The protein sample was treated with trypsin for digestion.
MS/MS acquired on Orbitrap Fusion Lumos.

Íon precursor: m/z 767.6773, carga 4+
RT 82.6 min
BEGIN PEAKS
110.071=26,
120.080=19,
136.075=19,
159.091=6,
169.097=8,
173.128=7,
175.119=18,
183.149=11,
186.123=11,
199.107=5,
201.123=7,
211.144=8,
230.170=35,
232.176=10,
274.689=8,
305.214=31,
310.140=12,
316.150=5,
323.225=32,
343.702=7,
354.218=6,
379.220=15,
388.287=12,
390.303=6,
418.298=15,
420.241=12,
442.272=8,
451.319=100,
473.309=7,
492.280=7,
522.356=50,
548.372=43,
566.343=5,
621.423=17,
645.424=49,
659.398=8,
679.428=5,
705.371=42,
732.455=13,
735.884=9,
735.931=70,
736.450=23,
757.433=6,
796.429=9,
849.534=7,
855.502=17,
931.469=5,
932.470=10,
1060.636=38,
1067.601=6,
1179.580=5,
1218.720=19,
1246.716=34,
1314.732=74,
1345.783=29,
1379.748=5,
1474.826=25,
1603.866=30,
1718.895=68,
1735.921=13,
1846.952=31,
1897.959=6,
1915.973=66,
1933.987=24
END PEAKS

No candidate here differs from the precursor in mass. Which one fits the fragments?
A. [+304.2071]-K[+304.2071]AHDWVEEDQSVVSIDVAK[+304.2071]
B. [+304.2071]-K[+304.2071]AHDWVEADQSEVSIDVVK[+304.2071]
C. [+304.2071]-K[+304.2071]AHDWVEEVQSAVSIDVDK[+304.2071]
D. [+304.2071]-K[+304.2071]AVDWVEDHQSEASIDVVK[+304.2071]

It is A, [+304.2071]-K[+304.2071]AHDWVEEDQSVVSIDVAK[+304.2071]. Matched fragment ions of the b and y series: 16 for A, 8 for B, 10 for C and 2 for D.

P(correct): 0.99
Fragment annotation:
110.071,imm(H)
159.091,imm(W)
173.128,internal SI-CO
201.123,internal SI
305.214,tag ion
316.150,internal SID
354.218,b4^3
451.319,y1
473.309,b3^2
492.280,b7^3
522.356,y2
621.423,y3
736.450,y4
849.534,y5
1060.636,b4
1218.720,a5
1246.716,b5
1345.783,b6
1474.826,b7
1603.866,b8
1718.895,b9
1846.952,b10
1915.973,b11-H2O
1933.987,b11
Looks chimeric with: [+304.2071]-DSPTPETFQM[+15.9949]LSPPK[+304.2071]/3 at m/z 767.08, with y2 548.372, y3 645.424, b4 705.371, y4 732.455, b6 931.469, b8 1179.580